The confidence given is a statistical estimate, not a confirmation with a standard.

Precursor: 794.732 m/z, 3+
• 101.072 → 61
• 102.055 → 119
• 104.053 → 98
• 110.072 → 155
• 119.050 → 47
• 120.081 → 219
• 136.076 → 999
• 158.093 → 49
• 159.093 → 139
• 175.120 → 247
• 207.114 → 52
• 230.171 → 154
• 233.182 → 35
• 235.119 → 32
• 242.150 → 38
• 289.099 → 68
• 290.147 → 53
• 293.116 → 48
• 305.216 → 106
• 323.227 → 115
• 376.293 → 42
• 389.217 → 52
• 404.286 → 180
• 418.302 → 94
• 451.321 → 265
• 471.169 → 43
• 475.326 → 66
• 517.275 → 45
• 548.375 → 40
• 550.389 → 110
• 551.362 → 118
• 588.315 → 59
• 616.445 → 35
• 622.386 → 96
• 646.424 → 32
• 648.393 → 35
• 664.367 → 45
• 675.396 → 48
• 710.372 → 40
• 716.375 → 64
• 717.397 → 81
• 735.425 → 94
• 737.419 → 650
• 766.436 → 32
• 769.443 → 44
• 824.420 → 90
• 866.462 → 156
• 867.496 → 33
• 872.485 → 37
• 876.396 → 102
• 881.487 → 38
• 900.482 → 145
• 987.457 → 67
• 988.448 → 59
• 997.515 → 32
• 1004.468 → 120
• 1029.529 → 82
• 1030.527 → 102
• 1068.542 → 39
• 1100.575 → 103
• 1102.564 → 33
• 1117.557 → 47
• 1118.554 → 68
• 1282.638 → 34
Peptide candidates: {"[+304.2071]-TLESMMAC[+57.0215]C[+57.0215]LSDEVK[+304.2071]": "98%"}
Chemical formula: C86[13C]14H170N20[15N]4O33S4
Calculated mass: 2381.1596 Da
Bond coverage: 8 of 14
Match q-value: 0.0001
Protein match: Guanine nucleotide-binding protein subunit alpha-11 (Gna11, P21278)
Explained peaks:
102.055  immonium E
104.053  immonium M
305.216  cleaved tag
389.217  y4-NH3++
451.321  y1
550.389  y2
648.393  b3
735.425  b4
866.462  b5
881.487  y5
997.515  b6
1068.542  b7

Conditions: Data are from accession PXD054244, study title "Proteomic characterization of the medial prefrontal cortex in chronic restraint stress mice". The biological source of the sample is Mus musculus. The protease used was trypsin. Mass spectrometer used: Orbitrap Fusion Lumos.